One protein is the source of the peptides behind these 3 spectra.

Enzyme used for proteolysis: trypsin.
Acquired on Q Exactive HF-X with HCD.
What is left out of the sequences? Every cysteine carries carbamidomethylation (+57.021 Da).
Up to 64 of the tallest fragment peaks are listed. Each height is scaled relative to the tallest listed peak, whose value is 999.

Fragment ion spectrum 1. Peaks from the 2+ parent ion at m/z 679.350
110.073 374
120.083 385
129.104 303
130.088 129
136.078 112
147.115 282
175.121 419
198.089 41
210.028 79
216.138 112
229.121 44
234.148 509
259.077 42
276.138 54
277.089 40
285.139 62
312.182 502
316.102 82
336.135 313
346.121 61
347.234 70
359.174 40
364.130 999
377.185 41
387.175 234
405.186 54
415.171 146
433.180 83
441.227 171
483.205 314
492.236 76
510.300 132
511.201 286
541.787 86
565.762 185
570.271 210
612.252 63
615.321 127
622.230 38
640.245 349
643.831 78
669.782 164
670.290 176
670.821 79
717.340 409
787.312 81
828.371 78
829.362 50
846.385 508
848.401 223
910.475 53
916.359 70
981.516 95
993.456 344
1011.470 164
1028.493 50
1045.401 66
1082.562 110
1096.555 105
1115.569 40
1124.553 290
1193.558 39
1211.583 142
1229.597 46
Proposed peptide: AGFTAERDYLSK (0.99)
Fragment annotation: 120.083 immonium F, 129.104 y1-H2O, 130.088 y1-NH3, 136.078 immonium Y, 147.115 y1, 216.138 y2-H2O, 234.148 y2, 276.138 b3, 347.234 y3, 359.174 b4-H2O, 377.185 b4, 510.300 y4, 541.787 y9++, 615.321 y10++, 643.831 y11++, 848.401 b8, 910.475 y7, 981.516 y8, 993.456 b9-H2O, 1011.470 b9, 1082.562 y9, 1096.555 a10, 1124.553 b10, 1211.583 b11

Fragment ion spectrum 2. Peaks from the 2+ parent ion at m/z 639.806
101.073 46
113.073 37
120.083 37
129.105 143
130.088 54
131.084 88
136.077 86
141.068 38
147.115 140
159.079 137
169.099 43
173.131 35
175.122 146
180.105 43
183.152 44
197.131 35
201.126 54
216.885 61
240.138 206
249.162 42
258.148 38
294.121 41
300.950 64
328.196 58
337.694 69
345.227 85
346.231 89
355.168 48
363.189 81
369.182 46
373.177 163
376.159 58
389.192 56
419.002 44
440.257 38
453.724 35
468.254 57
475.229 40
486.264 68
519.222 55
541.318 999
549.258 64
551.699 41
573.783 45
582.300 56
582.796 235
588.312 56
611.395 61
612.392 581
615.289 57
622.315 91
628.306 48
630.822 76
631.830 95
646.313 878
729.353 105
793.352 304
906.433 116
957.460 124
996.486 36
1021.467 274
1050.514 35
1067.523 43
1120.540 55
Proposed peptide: GTVDIM(ox)PGESEK (0.99)
Fragment annotation: 129.105 y1-H2O, 130.088 y1-NH3, 131.084 a2, 141.068 b2-H2O, 147.115 y1, 159.079 b2, 173.131 int. TV-CO, 201.126 int. TV, 240.138 b3-H2O, 258.148 b3, 355.168 b4-H2O, 363.189 y3, 373.177 b4, 376.159 int. DIM(ox), 453.724 y8++, 468.254 b5-H2O, 475.229 int. VDIM(ox), 486.264 b5, 549.258 y5, 615.289 b6-H2O, 628.306 y6-H2O, 646.313 y6, 729.353 y7-CH4SO, 793.352 y7, 906.433 y8, 1021.467 y9, 1120.540 y10

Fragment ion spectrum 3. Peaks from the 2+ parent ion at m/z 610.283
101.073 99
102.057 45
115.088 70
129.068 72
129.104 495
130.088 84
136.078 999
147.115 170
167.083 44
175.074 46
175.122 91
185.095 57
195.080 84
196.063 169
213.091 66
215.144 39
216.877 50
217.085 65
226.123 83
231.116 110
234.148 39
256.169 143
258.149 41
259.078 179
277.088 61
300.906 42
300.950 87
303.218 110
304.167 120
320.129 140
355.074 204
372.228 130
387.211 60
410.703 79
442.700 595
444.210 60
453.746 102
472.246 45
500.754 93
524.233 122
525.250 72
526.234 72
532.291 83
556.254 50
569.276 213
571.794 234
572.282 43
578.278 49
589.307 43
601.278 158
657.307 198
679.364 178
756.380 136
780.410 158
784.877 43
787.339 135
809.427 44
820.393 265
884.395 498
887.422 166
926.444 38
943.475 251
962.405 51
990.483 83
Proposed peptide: EM(ox)YTFNDRK (0.99)
Fragment annotation: 102.057 a1, 129.104 y1-H2O, 130.088 y1-NH3, 136.078 immonium Y, 147.115 y1, 213.091 b2-CH4SO, 259.078 b2-H2O, 277.088 b2, 303.218 y2, 472.246 y7++, 526.234 int. YTFN, 532.291 y4, 601.278 parent-H2O++, 679.364 y5, 780.410 y6, 926.444 y7-NH3, 943.475 y7

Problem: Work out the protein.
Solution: Histidine--tRNA ligase (hisS, A0A1D2L7L8, Brochothrix thermosphacta).

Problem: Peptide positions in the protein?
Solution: GTVDIMPGESEK (8-19), EMYTFNDRK (64-72), AGFTAERDYLSK (355-366).

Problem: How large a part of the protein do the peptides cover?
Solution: Together they cover 33 out of 428 residues (8%).